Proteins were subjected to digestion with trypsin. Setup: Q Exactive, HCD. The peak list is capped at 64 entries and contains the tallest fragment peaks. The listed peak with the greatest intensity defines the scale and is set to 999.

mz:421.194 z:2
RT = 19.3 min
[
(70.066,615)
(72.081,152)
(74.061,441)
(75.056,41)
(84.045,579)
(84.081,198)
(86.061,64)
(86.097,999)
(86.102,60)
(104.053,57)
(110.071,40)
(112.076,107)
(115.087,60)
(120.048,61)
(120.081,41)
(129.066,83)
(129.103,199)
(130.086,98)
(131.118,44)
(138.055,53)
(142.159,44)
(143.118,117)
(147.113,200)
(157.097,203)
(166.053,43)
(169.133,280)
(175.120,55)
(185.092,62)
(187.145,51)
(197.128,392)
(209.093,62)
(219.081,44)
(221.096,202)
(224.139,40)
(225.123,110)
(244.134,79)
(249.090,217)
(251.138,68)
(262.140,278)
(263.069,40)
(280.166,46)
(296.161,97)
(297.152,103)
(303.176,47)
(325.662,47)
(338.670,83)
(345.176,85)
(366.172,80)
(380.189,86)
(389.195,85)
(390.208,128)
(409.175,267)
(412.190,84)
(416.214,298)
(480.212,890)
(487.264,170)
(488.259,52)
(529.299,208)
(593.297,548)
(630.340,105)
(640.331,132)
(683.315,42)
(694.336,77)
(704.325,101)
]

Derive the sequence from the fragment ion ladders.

The precursor at m/z 421.194, charge 2+, has a neutral mass of 840.373 Da.

The y ladder begins at 19.018 (water plus a proton) and is read from the C-terminus:
y1 147.113: +128.095 = K
y2 262.140: +115.027 = D
y3 409.175: +147.035 = M(+15.99)
y4 480.212: +71.037 = A
y5 593.297: +113.085 = L/I
The whole peptide (MH+) lies 248.08 above the last y ion, matching a gap that may be M(+15.99) + T (this step gives no order)

Reading, N- to C-terminus: [248.08 Da]LAM[Oxidation]DK (unresolved stretches are given as masses). I and L are not distinguished.

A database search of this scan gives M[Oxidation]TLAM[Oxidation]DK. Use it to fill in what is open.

- M[Oxidation]T: calculated 248.083, observed 248.08
Total: 840.372 Da calculated, 840.373 Da from the precursor.

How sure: firm, 99%
Peak identities:
* 74.061 = imm. T
* 84.081 = imm. K-NH3
* 86.097 = imm. L/I
* 104.053 = imm. M
* 120.048 = a1
* 129.103 = y1-H2O
* 130.086 = y1-NH3
* 147.113 = y1
* 185.092 = b2-CH4SO
* 219.081 = int(AM[Oxidation])
* 221.096 = a2
* 249.090 = b2
* 262.140 = y2
* 263.069 = int(M[Oxidation]D)
* 297.152 = y5++
* 338.670 = y6-H2O++
* 345.176 = y3-CH4SO
* 389.195 = parent-CH4SO++
* 409.175 = y3
* 412.190 = parent-H2O++
* 416.214 = y4-CH4SO
* 480.212 = y4
* 529.299 = y5-CH4SO
* 593.297 = y5